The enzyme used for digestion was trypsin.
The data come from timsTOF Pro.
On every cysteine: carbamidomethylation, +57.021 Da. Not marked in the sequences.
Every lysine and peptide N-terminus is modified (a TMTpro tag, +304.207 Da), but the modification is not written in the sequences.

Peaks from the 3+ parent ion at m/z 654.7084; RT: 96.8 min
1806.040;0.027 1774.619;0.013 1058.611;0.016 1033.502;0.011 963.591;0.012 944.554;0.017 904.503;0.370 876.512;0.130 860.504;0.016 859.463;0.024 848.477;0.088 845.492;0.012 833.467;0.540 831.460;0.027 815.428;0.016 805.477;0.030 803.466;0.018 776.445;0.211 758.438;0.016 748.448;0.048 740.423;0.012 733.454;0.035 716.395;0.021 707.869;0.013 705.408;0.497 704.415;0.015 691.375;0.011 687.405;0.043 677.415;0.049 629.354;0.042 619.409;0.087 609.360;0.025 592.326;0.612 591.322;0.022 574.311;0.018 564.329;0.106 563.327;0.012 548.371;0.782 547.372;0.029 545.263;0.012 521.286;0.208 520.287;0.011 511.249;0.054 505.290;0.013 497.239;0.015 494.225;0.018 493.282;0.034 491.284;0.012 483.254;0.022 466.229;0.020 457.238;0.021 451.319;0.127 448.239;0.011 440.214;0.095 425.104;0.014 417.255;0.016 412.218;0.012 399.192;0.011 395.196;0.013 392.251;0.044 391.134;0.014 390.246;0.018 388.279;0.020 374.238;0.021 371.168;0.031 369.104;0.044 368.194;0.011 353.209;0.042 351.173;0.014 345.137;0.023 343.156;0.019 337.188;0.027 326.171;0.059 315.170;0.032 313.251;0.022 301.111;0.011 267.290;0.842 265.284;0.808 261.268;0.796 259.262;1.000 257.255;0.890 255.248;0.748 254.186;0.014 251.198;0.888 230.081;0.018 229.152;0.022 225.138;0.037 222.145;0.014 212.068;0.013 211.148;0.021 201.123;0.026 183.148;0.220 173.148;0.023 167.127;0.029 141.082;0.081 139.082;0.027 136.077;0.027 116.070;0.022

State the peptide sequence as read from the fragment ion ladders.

The precursor appears at m/z 654.7084 with charge 3+; its neutral mass is 1961.103 Da.

y ions in order from the C-terminus, measured from water plus a proton (19.018):
y1 451.319: +432.301 = K(+304.21)
y2 548.371: +97.052 = P
y3 619.409: +71.038 = A
y4 733.454: +114.045 = N
y5 848.477: +115.023 = D
y7 1058.611: +210.134 = maybe L/I + P; order not shown
Whole peptide (MH+) minus the last y ion: 903.50 = a stretch of undetermined residues

Start at 1.007 (a proton) and follow the b series from the N-terminus:
b2 521.286: +520.279 = maybe D + T, or E + S, after taking off the terminal +304.21; order not shown
b3 592.326: +71.040 = A
b4 705.408: +113.082 = L/I
b5 776.445: +71.037 = A
b6 833.467: +57.022 = G
b7 904.503: +71.036 = A

These steps get as far as <gap 520.279>ALAGA<gap 210.134>DNAPK, leaving the gaps open. L stands for leucine or isoleucine, which have the same mass.

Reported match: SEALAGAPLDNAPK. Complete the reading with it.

520.279: (+304.21)-SE, 520.282 by calculation
210.134: PL, 210.137 by calculation
Total: 1961.108 Da calculated, 1961.103 Da from the precursor.

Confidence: 0.99
Assignments: 451.32 = y1 | 548.37 = y2 | 619.41 = y3 | 733.45 = y4 | 848.48 = y5 | 1058.61 = y7 | 629.35 = y10^2+ | 521.29 = b2 | 592.33 = b3 | 705.41 = b4 | 776.45 = b5 | 833.47 = b6 | 904.50 = b7 | 574.31 = b3-18 | 758.44 = b5-18 | 564.33 = a3 | 677.42 = a4 | 748.45 = a5 | 805.48 = a6 | 876.51 = a7 | 301.11 = DNA internal | 326.17 = PLD internal | 440.21 = PLDN internal | 511.25 = PLDNA internal